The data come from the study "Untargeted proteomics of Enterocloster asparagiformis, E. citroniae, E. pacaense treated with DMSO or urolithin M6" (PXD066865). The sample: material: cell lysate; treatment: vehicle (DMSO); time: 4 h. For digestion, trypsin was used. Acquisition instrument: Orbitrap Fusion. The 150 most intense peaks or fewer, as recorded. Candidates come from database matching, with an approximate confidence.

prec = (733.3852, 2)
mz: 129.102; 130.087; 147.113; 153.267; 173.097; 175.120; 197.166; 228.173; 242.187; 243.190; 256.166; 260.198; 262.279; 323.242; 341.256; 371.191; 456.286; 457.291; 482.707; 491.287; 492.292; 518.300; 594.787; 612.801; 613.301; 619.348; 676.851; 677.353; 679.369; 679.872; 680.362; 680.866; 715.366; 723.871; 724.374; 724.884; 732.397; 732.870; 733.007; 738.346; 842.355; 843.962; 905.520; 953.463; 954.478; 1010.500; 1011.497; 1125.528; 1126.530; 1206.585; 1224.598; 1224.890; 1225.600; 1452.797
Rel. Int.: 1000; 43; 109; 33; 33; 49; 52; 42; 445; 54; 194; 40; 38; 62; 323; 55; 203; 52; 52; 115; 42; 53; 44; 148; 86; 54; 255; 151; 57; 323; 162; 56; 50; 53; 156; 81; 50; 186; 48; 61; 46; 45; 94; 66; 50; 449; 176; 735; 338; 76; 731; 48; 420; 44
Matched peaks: y1 +K (147.11), y2 +I (260.20), y5 +GSS (491.29), y6 +Q (619.35), y10 (1010.50), y11 +N[Deamidated] (1125.53), y12 +V (1224.60), y12^2 (612.80), y13^2 +K (676.85), b2 +LK (242.19), b3 +V (341.26), b4 +N[Deamidated] (456.29), b12 (1206.59), y1-H2O (129.10), y1-NH3 (130.09), b12-H2O^2 (594.79), int. KV (228.17), b2 M+1 (243.19), b4 M+1 (457.29), y5 M+1 (492.29), y12^2 M+1 (613.30), y13^2 M+1 (677.35), y10 M+1 (1011.50), y11 M+1 (1126.53), y12 M+1 (1225.60)
Best match: LKVN[Deamidated]GGNYQGSSIK (99%)
PTMs: deamidation on N4 | Molecular formula: C63H104N18O22 | Precursor mass error: -1.0 ppm | Intensity explained: 73% | Cleavages seen: 8 of 13 | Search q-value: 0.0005 | From protein: Uncharacterized protein (ABID13_003640, A0A3E2V918) | Position in protein: 159-172 | Organism: Enterocloster citroniae | Precursor neutral mass: 1464.756 Da | Residues whose order the peaks leave open: G5-Y8, G10-S12